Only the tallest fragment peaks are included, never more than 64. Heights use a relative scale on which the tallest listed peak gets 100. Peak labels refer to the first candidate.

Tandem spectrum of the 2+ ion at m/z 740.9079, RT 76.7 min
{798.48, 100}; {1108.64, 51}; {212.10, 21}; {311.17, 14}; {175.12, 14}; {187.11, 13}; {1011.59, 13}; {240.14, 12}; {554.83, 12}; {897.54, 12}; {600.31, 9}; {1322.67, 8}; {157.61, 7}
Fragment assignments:
* 175.12 = y1
* 798.48 = y7
* 1011.59 = y9
* 1108.64 = y10
* 554.83 = y10++
* 187.11 = b2
* 240.14 = b3-H2O
* 212.10 = PN internal
* 311.17 = PNV internal
Ranked matches:
1. VSADPNVPNVIVTR, probability 90%
PTMs: none
Theoretical neutral mass: 1479.8045 Da
Intensity explained: 88%
Cleavages seen: 5 of 13
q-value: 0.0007
Observed mass: 1479.801 Da
Cleavage: one end was not made by the enzyme

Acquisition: The sample was sourced from Mus musculus. Proteolytic enzyme: trypsin. Fragmentation by HCD; spectra measured on Orbitrap Exploris 480.